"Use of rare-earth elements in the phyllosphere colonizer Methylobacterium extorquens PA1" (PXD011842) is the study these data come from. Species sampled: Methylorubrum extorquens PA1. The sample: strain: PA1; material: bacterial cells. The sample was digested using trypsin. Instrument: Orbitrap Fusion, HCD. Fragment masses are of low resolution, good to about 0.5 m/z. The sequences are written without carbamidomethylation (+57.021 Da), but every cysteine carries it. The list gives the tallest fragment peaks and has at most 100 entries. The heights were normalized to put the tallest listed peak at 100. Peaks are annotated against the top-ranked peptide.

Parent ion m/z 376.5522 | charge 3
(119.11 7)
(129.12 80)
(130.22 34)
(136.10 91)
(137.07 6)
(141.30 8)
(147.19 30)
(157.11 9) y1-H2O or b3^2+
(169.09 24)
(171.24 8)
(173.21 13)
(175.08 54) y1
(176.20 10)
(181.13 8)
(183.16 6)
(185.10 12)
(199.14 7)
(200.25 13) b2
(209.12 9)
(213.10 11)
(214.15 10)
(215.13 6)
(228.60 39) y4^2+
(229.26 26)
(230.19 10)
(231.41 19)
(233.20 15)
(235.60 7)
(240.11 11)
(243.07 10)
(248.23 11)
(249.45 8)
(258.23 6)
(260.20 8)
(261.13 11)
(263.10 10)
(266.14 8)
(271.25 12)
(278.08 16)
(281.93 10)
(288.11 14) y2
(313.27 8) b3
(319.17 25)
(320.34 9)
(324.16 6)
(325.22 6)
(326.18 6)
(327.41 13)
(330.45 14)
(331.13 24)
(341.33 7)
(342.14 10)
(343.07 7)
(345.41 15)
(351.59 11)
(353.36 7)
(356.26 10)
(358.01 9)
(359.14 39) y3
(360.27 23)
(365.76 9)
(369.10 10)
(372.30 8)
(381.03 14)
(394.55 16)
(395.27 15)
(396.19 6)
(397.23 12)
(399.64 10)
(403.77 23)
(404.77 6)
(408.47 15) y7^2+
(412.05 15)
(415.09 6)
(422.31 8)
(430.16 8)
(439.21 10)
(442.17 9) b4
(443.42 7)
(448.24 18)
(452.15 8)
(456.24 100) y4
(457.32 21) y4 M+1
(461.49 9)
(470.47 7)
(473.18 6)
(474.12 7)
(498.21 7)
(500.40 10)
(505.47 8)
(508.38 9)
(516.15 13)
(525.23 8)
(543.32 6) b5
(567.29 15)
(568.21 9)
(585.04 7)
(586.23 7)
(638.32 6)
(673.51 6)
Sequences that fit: {"AKLETEPALR": "99%"}
Monoisotopic mass: 1126.6346 Da | Precursor error: +0.1 ppm | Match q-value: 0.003 | Observed mass: 1126.635 Da | Order taken from the database: A1-K2